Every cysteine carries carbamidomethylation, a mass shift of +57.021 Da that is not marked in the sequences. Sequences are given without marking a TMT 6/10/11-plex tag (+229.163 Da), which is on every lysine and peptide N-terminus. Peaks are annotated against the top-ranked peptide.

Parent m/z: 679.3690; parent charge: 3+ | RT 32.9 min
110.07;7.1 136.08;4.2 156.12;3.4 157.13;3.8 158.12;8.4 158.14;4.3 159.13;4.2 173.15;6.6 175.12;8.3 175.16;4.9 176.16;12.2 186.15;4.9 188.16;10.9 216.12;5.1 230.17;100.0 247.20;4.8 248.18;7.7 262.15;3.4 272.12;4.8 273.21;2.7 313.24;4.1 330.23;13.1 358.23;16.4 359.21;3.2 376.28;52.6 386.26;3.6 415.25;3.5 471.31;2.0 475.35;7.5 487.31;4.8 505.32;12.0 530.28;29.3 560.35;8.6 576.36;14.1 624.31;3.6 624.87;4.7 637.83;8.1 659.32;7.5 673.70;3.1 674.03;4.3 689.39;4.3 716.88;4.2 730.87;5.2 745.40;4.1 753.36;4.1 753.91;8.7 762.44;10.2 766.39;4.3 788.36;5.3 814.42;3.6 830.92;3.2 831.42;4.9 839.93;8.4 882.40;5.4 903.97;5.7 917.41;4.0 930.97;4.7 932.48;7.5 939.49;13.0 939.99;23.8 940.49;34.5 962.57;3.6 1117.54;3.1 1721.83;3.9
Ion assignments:
* 230.17 = whole tag
* 330.23 = a1
* 358.23 = b1
* 376.28 = y1
* 415.25 = b2
* 487.31 = y2-H2O
* 505.32 = y2
* 530.28 = b3
* 560.35 = y5++
* 576.36 = y3
* 624.87 = y6++
* 637.83 = b7++
* 659.32 = b4
* 673.70 = precursor-NH3+++
* 674.03 = precursor-NH3+++ M+1
* 689.39 = y7++
* 730.87 = b8++
* 745.40 = y4-NH3
* 753.91 = y8++
* 762.44 = y4
* 766.39 = b9++
* 788.36 = b5
* 830.92 = b10++
* 831.42 = y10-NH3++
* 839.93 = y10++
* 917.41 = b6
Rank 1: QGDEEEKWAEK (99%)
Molecular formula: C81[13C]12H145N18[15N]3O29
Calculated monoisotopic mass: 2035.0831 Da
Error: +1.0 ppm
Share of listed intensity explained: 58%
Cleavages seen: 10 of 10

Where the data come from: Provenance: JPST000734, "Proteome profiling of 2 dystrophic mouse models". The sample originates from Mus musculus. Muscle cryosections lysed in SDS, filter-aided digestion with trypsin, TMT10plex labelling, IPG-IEF pH 3.7-4.9 peptide fractionation; nanoLC C18 with DMSO/formic acid gradient, Q Exactive data-dependent top-5 HCD. The sample: strain: C57BL/6 background; material: tibialis anterior muscle; health: mixed: healthy and Duchenne muscular dystrophy models; time: 16 weeks of age; multiplexed genotypes: wild type, mdx, mdx52 (3 mice each); fraction: IEF fraction 36. Digestion was done with trypsin. Which instrument and fragmentation? Q Exactive and HCD.